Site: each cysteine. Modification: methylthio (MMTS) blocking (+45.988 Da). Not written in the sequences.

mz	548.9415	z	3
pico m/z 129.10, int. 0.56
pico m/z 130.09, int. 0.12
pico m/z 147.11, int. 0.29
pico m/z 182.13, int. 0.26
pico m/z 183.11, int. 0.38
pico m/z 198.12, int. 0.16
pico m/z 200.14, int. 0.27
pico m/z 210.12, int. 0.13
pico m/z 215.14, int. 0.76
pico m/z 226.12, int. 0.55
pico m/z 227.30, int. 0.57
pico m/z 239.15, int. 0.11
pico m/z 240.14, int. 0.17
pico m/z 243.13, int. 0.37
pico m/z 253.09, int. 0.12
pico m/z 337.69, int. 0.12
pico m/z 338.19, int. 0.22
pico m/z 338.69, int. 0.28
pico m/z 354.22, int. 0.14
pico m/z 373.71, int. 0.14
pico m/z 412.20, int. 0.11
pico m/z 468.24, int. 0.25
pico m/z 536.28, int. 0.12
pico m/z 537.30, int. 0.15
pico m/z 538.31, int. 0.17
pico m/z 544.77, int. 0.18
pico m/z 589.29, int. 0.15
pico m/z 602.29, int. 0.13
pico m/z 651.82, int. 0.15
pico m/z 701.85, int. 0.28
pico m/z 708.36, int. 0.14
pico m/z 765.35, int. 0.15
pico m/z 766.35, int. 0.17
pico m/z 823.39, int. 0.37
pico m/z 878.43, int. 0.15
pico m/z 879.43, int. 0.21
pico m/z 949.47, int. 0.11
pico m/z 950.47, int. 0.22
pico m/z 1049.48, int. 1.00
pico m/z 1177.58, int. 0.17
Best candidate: IEPQKPEPEFDSTK (confidence 90%)
Calculated mass: 1643.8043 Da; Precursor error: -1.0 ppm; Share of listed intensity explained: 55%; Bonds covered: 5 of 13; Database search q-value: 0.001; Order not shown by the fragments: I1-E2, P3-Q4, P6-E7, P8-T13
Ions assigned:
y1-18 129.10
y1-17 130.09
y1 147.11
PQ-28 internal 198.12
a2 215.14
PQ internal 226.12
b2 243.13
b6-17^2 338.69
PQK internal 354.22
y7^2 412.20
y12^3 468.24
y10^2 589.29
y12^2 701.85
y7 823.39
y9 1049.48
y10 1177.58

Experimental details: Sample species: Arabidopsis thaliana. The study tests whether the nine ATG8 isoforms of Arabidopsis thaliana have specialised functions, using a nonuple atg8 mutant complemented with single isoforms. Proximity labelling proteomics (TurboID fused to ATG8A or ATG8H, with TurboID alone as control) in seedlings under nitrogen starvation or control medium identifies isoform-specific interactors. Digest: trypsin. Fragmentation by HCD; spectra measured on Orbitrap Exploris 480.